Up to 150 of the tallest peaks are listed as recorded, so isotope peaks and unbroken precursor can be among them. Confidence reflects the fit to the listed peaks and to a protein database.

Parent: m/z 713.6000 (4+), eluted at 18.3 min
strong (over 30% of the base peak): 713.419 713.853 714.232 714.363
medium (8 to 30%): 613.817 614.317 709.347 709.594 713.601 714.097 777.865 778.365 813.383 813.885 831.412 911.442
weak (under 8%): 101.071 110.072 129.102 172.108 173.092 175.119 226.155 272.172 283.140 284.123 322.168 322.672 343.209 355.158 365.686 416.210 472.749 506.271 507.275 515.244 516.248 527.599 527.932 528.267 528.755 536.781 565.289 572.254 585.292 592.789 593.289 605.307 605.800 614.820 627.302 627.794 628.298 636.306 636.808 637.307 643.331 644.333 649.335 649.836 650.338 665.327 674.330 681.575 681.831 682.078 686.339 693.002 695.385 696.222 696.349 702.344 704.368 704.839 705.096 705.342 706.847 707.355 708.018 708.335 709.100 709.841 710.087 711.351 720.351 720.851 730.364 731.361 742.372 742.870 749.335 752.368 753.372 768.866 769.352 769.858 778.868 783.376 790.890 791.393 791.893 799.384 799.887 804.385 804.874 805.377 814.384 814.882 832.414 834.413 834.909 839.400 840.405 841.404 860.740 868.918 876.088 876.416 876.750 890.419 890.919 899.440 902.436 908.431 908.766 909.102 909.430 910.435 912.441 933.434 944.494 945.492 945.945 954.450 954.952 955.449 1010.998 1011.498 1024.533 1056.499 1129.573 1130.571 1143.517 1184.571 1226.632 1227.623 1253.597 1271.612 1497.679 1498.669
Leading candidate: KPSC[+71.0371]RPVSEESPADAPGQLTSHYAPR (likely, 65%)
Precursor neutral mass: 2850.371 Da
Identified fragments:
175.119 → y1
272.172 → y2
343.209 → y3
172.108 → y3++
506.271 → y4
730.364 → y6
365.686 → y6++
831.412 → y7
416.210 → y7++
944.494 → y8
472.749 → y8++
536.781 → y9++
1129.573 → y10
565.289 → y10++
1226.632 → y11
613.817 → y11++
649.335 → y12++
706.847 → y13++
742.372 → y14++
790.890 → y15++
527.599 → y15+++
834.413 → y16++
1056.499 → y20++
876.088 → y24+++
908.431 → y25+++
681.575 → y25++++
226.155 → b2
643.331 → b5
322.168 → b5++
528.267 → b9++
1184.571 → b10
592.789 → b10++
1271.612 → b11
636.306 → b11++
720.351 → b13++
777.865 → b14++
813.383 → b15++
890.419 → b17++
954.450 → b18++
1010.998 → b19++
674.330 → b19+++
708.018 → b20+++
860.740 → b24+++
605.307 → y11-NH3++
1253.597 → b11-H2O
627.302 → b11-H2O++
627.794 → b11-NH3++
711.351 → b13-H2O++
768.866 → b14-H2O++
769.352 → b14-NH3++
804.385 → b15-H2O++
804.874 → b15-NH3++
945.945 → b18-NH3++
709.100 → parent-H2O++++
709.347 → parent-NH3++++
713.601 → parent++++
283.140 → int. PGQ
284.123 → int. PAD
355.158 → int. PADA
101.071 → imm Q
110.072 → imm H
322.672 → b5++ 13C
507.275 → y4 13C
527.932 → y15+++ 13C
593.289 → b10++ 13C
614.317 → y11++ 13C
614.820 → y11++ 13C2
628.298 → b11-NH3++ 13C
636.808 → b11++ 13C
637.307 → b11++ 13C2
644.333 → b5 13C
649.836 → y12++ 13C
650.338 → y12++ 13C2
681.831 → y25++++ 13C
682.078 → y25++++ 13C2
707.355 → y13++ 13C
709.594 → parent-NH3++++ 13C
709.841 → parent-NH3++++ 13C2
710.087 → parent-NH3++++ 13C3
713.853 → parent++++ 13C
720.851 → b13++ 13C
731.361 → y6 13C
742.870 → y14++ 13C
769.858 → b14-NH3++ 13C
778.365 → b14++ 13C
778.868 → b14++ 13C2
791.393 → y15++ 13C
791.893 → y15++ 13C2
805.377 → b15-NH3++ 13C
813.885 → b15++ 13C
814.384 → b15++ 13C2
814.882 → b15++ 13C3
832.414 → y7 13C
834.909 → y16++ 13C
876.416 → y24+++ 13C
876.750 → y24+++ 13C2
890.919 → b17++ 13C
908.766 → y25+++ 13C
909.102 → y25+++ 13C2
909.430 → y25+++ 13C3
945.492 → y8 13C
954.952 → b18++ 13C
955.449 → b18++ 13C2
1011.498 → b19++ 13C
1130.571 → y10 13C

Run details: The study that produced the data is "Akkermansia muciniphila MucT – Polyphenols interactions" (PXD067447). Source organism: Akkermansia muciniphila ATCC BAA-835. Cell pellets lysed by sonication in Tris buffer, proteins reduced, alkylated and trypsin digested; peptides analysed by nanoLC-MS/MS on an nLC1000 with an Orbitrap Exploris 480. The enzyme used for digestion was trypsin. Instrument: Orbitrap Exploris 480; fragmentation: HCD.